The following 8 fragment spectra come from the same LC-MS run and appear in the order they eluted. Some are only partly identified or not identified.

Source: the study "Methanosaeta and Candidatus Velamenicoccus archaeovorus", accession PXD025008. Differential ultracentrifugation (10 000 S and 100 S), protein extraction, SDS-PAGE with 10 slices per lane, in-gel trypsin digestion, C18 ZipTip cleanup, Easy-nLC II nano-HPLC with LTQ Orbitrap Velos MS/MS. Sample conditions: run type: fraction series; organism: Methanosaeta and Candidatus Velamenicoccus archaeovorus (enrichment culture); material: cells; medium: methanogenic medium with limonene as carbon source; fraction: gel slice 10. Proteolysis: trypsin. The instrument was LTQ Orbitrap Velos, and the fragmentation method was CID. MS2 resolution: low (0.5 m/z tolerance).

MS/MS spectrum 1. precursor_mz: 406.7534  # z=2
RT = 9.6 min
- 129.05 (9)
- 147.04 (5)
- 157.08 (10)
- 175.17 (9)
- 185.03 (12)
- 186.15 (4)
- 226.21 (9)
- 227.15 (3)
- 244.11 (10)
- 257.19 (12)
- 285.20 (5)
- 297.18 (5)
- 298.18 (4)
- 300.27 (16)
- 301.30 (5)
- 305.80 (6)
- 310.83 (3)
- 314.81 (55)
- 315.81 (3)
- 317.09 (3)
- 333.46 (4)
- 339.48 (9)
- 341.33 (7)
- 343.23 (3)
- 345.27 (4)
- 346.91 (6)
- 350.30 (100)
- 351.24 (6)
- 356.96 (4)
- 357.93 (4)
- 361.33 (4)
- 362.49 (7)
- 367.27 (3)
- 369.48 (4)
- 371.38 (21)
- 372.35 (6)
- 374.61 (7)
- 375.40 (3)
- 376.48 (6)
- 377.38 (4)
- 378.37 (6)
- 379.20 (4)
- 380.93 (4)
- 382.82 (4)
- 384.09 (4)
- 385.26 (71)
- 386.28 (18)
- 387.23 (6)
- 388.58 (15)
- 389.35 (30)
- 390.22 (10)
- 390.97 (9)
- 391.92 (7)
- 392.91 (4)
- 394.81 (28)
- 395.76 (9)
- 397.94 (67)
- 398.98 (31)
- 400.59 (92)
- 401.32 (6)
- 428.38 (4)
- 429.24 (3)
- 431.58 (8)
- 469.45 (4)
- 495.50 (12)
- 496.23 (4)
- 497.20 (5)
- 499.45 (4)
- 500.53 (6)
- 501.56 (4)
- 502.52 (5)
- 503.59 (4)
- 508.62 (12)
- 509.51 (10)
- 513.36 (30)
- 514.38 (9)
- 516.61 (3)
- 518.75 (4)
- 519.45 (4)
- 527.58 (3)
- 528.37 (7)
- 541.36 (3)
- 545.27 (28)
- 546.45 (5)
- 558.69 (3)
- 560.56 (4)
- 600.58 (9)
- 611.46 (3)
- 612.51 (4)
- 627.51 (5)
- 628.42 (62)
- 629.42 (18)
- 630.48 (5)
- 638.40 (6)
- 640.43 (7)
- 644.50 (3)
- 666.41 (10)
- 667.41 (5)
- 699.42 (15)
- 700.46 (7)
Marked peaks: [(175.17, "y1 +R"), (385.26, "y3 +PI"), (513.36, "y4 +K"), (257.19, "y4²⁺"), (628.42, "y5 +D"), (314.81, "y5²⁺"), (699.42, "y6 +A"), (350.30, "y6²⁺"), (185.03, "b2 +IA"), (300.27, "b3 +D"), (638.40, "b6 +KPI"), (367.27, "y3-H2O"), (157.08, "y1-H2O or a2"), (397.94, "p-H2O²⁺"), (386.28, "y3 iso1"), (514.38, "y4 iso1"), (629.42, "y5 iso1"), (700.46, "y6 iso1")]
Rank 1: IADKPIR [leaning, 75%]

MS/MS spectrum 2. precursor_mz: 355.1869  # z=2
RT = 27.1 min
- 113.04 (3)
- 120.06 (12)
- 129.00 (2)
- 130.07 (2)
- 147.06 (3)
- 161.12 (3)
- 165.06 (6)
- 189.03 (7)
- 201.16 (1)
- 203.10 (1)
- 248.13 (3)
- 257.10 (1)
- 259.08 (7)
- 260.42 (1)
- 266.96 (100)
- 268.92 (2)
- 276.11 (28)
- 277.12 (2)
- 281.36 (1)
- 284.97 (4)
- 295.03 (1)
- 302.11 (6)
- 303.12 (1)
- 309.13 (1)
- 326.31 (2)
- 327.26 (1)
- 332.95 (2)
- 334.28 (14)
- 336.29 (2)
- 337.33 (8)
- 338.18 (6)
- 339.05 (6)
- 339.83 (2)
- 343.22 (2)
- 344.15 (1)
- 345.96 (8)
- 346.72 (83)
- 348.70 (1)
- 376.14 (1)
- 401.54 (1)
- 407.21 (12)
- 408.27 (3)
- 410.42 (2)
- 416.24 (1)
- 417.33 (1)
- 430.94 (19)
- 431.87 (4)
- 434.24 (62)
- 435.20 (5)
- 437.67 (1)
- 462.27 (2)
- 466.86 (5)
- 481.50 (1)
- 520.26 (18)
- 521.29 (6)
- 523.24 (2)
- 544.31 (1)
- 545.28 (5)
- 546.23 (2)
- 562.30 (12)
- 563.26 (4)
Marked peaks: no assignments
Rank 1: not identified

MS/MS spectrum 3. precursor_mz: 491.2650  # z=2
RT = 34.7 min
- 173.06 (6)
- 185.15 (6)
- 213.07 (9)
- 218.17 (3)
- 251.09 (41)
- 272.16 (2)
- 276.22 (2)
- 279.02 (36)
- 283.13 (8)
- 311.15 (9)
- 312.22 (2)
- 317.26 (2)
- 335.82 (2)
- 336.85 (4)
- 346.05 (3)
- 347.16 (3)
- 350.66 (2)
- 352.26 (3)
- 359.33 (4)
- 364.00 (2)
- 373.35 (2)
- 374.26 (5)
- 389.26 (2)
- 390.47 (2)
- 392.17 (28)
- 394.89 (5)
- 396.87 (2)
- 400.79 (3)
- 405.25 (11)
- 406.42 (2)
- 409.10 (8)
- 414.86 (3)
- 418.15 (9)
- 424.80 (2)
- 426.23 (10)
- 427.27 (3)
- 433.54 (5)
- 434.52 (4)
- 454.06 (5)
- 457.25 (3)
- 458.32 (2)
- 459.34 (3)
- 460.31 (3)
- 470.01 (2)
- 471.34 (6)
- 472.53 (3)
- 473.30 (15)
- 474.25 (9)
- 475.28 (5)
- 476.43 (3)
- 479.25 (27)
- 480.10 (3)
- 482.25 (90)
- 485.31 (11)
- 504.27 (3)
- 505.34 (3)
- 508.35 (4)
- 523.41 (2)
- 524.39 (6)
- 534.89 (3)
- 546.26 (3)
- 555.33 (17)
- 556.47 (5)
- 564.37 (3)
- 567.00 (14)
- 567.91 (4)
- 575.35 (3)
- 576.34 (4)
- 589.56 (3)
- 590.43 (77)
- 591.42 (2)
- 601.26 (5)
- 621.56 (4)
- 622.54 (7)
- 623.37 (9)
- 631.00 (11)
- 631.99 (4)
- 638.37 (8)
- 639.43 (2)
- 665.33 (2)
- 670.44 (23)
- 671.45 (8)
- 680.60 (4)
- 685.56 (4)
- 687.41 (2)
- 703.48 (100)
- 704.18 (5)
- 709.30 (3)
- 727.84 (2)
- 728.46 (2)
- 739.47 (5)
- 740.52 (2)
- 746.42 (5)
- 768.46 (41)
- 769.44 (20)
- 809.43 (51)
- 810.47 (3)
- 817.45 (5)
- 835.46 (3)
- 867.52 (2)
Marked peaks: [(218.17, "y2 +AK"), (317.26, "y3 +V"), (418.15, "y4 +T"), (590.43, "y6 +TA"), (703.48, "y7 +L"), (279.02, "b2 +DY"), (392.17, "b3 +L"), (564.37, "b5 +TA"), (665.33, "b6 +T"), (835.46, "b8 +VA"), (546.26, "b5-H2O"), (746.42, "b7-H2O"), (817.45, "b8-H2O"), (251.09, "a2"), (482.25, "p-H2O²⁺"), (591.42, "y6 iso1")]
Rank 1: DYLTATVAK [fairly confident, 85%]
Molecular formula: C44H72N10O15
Error: -2.5 ppm
Intensity explained: 43%

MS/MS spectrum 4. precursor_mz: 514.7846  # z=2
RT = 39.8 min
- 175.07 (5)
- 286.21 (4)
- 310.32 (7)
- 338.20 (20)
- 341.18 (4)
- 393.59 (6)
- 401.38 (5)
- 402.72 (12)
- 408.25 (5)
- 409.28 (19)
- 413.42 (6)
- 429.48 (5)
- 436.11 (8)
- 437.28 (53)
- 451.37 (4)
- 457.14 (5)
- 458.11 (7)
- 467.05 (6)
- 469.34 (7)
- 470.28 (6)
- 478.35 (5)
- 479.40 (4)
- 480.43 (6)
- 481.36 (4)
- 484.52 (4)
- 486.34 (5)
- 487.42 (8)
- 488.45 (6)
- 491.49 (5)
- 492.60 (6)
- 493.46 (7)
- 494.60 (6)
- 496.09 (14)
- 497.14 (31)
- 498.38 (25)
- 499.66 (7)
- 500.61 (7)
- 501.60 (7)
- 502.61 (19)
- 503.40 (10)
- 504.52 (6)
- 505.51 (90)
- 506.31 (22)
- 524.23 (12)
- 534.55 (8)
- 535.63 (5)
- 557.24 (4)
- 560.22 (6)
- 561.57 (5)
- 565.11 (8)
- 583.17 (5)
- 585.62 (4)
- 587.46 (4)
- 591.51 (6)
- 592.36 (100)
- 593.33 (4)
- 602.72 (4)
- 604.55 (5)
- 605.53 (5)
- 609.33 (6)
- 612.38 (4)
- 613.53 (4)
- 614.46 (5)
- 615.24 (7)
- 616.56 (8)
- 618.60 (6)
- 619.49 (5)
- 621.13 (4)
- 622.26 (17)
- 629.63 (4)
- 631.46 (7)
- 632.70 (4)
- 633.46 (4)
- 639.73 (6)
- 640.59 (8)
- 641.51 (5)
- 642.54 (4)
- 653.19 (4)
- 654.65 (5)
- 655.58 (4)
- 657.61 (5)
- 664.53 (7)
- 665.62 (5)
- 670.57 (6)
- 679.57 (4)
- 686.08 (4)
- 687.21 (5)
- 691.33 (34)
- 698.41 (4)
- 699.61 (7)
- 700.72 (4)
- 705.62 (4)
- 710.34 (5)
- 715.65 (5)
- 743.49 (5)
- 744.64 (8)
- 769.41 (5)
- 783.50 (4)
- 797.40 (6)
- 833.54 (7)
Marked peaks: [(592.36, "y6"), (691.33, "y7 +V"), (402.72, "y8²⁺ +I"), (338.20, "b3 +[Gln->pyro-Glu]-QLI"), (437.28, "b4 +V"), (524.23, "b5 +S"), (710.34, "b7 +GE"), (409.28, "a4"), (505.51, "p-H2O²⁺"), (593.33, "y6 iso1")]
Rank 1: [Gln->pyro-Glu]-QLIVSGETAK [leaning, 65%]

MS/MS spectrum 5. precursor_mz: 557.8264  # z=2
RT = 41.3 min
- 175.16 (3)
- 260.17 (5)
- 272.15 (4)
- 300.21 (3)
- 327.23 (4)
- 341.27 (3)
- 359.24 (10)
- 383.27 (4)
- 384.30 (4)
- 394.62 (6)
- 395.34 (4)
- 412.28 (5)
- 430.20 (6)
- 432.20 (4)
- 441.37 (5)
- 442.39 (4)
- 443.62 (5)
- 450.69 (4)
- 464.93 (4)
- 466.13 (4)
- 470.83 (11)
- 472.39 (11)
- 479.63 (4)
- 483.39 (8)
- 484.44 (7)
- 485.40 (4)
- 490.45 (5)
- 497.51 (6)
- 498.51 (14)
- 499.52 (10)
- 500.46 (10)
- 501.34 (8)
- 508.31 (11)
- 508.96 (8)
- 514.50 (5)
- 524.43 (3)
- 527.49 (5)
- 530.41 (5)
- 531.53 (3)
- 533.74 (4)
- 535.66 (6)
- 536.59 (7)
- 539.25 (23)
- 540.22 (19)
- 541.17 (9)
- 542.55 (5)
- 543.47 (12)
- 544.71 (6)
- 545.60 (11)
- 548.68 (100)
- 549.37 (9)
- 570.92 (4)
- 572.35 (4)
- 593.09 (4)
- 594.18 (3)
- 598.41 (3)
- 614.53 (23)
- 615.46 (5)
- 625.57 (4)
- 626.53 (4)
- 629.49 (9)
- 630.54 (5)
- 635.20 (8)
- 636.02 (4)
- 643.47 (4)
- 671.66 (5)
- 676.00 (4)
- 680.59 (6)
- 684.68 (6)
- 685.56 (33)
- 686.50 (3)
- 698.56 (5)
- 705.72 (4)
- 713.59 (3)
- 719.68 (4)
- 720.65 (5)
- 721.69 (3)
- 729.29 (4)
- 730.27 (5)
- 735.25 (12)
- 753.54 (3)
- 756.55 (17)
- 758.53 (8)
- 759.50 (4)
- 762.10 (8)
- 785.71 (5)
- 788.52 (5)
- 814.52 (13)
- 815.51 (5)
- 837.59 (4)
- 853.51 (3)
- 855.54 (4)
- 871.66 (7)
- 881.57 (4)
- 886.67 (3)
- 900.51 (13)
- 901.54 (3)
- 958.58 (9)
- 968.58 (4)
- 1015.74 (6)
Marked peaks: [(260.17, "y2 +LK"), (614.53, "y5 +IKI"), (685.56, "y6 +A"), (814.52, "y7 +E"), (430.20, "b4"), (855.54, "b8"), (968.58, "b9 +L"), (412.28, "b4-H2O"), (837.59, "b8-H2O"), (548.68, "p-H2O²⁺"), (615.46, "y5 iso1"), (686.50, "y6 iso1"), (815.51, "y7 iso1")]
Rank 1: NADEAIKILK [fairly confident, 90%]
Molecular formula: C49H87N13O16
Error: -1.0 ppm
Intensity explained: 28%

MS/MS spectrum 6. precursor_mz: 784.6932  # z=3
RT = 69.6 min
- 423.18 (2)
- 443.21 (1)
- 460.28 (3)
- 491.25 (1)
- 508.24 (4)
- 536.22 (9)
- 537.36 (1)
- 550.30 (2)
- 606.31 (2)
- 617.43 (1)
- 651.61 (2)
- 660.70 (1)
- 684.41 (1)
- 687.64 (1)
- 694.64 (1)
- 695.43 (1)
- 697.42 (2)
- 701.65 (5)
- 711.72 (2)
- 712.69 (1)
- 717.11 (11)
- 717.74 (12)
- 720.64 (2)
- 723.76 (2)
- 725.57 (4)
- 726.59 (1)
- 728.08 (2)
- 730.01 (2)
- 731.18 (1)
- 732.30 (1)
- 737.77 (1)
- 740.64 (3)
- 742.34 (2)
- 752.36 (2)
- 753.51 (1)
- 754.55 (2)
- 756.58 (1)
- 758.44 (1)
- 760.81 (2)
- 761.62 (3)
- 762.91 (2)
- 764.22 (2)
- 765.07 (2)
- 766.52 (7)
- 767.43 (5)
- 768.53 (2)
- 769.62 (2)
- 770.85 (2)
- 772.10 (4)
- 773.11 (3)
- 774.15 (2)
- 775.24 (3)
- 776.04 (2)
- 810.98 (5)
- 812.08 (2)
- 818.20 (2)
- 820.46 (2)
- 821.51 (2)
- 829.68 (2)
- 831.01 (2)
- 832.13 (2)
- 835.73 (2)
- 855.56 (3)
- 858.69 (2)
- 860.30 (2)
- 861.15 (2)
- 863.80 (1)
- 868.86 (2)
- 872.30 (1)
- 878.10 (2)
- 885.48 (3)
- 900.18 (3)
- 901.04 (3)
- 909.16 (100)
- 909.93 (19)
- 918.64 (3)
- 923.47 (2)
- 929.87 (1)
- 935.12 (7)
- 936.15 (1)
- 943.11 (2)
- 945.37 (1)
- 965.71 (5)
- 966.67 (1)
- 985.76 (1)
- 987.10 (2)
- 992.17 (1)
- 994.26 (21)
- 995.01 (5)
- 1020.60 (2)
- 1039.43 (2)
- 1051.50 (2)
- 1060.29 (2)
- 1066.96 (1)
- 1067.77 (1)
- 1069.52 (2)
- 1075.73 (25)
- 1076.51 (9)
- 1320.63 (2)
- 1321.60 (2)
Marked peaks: [(725.57, "y12²⁺"), (810.98, "y15²⁺ +GGG"), (860.30, "y16²⁺ +V"), (909.16, "y17²⁺ +P"), (965.71, "y18²⁺ +L"), (1075.73, "y20²⁺ +YG"), (717.74, "y20³⁺"), (536.22, "b5"), (885.48, "b10-H2O"), (994.26, "y19²⁺ or y8"), (537.36, "b5 iso1")]
Rank 1: AMYGLPVGGGFHNGASAWDWMK [fairly confident, 95%]
Molecular formula: C108H150N28O28S2
Error: -1.6 ppm
Intensity explained: 46%

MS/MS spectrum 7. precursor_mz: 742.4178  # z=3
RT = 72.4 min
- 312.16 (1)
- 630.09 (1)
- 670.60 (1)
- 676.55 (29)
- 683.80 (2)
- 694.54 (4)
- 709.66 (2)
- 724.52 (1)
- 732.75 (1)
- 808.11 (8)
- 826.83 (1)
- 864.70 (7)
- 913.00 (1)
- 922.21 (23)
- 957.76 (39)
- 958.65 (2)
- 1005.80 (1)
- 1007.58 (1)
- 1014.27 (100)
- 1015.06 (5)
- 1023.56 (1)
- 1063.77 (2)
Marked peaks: no assignments
Rank 1: unknown

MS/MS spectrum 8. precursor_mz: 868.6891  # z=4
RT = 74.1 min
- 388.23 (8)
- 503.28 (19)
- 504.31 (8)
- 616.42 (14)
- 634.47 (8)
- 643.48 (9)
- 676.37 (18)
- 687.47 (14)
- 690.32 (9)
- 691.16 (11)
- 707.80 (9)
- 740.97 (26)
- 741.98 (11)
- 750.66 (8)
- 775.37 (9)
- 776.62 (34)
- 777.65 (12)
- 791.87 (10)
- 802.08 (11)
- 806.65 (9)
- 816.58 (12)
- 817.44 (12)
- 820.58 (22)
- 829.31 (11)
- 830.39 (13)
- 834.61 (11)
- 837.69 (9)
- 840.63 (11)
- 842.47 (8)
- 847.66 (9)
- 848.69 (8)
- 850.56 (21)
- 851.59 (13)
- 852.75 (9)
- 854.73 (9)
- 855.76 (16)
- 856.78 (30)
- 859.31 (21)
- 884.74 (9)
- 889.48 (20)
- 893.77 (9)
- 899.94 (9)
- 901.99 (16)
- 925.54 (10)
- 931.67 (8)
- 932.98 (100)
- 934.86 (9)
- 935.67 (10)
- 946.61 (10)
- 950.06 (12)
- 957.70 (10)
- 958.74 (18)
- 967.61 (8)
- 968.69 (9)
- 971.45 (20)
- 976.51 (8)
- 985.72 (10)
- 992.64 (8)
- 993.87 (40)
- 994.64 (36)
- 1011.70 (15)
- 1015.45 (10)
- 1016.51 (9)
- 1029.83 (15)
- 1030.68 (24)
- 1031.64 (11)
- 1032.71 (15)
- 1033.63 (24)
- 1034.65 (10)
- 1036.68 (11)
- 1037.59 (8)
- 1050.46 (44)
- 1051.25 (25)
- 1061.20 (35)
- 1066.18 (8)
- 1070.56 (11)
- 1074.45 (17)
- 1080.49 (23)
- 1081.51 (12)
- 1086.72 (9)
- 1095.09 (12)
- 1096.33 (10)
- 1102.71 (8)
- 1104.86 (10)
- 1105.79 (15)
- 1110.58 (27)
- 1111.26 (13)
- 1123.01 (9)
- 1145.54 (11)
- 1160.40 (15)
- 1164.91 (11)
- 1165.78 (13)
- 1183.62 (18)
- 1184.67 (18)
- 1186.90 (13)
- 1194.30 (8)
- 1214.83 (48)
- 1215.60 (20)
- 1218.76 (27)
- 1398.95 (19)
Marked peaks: [(676.37, "y6"), (775.37, "y7 +V"), (889.48, "y8 +N"), (1036.68, "y9 +F"), (388.23, "b5"), (1011.70, "b19²⁺"), (1061.20, "b20²⁺ +V"), (1110.58, "b21²⁺ +V"), (1218.76, "b23²⁺ +SE"), (1398.95, "b26²⁺ +FNV"), (932.98, "b26³⁺"), (1037.59, "y9 iso1")]
Rank 1: ASSAAVGKIEFFDVLTDRNVVSEFNVDPTESK [leaning, 80%]